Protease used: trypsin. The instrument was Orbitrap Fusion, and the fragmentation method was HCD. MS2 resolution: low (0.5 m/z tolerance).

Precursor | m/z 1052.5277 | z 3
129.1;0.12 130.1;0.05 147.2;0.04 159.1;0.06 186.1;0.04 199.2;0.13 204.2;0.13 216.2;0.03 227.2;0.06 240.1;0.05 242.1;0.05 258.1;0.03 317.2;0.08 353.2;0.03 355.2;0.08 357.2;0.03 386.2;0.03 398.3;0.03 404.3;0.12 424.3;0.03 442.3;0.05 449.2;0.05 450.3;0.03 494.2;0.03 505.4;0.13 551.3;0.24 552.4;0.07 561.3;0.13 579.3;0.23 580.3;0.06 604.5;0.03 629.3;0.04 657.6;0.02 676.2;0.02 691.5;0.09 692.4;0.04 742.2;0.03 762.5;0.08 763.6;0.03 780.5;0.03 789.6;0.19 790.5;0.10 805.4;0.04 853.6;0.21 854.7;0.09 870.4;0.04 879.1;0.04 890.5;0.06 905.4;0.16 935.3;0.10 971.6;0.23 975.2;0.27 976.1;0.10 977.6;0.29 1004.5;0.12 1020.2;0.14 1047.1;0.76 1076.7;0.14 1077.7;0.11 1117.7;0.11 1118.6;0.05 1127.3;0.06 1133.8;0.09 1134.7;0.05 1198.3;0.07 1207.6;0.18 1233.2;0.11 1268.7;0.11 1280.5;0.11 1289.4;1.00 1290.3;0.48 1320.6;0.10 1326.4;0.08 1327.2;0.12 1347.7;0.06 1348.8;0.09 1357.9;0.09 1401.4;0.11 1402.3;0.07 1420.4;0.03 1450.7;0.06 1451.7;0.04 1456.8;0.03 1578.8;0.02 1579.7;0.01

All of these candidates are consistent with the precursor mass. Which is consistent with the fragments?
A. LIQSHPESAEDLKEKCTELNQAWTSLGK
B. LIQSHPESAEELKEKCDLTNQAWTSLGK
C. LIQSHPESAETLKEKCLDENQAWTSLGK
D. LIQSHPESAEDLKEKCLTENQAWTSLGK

The answer is A, LIQSHPESAEDLKEKCTELNQAWTSLGK.

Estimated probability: 99%
Peak identities:
m/z 1289.4: y23++
m/z 977.6: y26+++
m/z 975.2: y17++
m/z 551.3: a5
m/z 579.3: b5
m/z 853.6: b15++
m/z 789.6: b14++
m/z 1207.6: b11
m/z 905.4: b16++ or y24+++
m/z 1076.7: b19++
m/z 1020.2: b18++
m/z 505.4: y5
m/z 199.2: a2
m/z 204.2: y2
m/z 561.3: b5-H2O
m/z 129.1: y1-H2O
m/z 1004.5: y9
m/z 404.3: y4
m/z 1117.7: y10
m/z 1233.2: b22++
m/z 1401.4: y25++
m/z 1320.6: b12
m/z 691.5: y6
m/z 1133.8: b20++
m/z 1348.8: y24-H2O++
m/z 1357.9: y24++
m/z 317.2: y3
m/z 1326.4: b23++
m/z 355.2: b3
m/z 762.5: y7
m/z 1347.7: y12
m/z 1450.7: y13
m/z 159.1: immonium W
m/z 580.3: b5 13C
m/z 890.5: y8
m/z 227.2: b2
m/z 1118.6: y10 13C
m/z 442.3: b4
m/z 692.4: y6 13C
m/z 1451.7: y13 13C
m/z 805.4: b7
m/z 147.2: y1
m/z 186.1: y2-H2O
m/z 424.3: b4-H2O
m/z 780.5: b14-H2O++
m/z 763.6: y7 13C
m/z 1420.4: b25++
m/z 604.5: b11++
m/z 386.2: y4-H2O
m/z 1578.8: y14
m/z 1579.7: y14 13C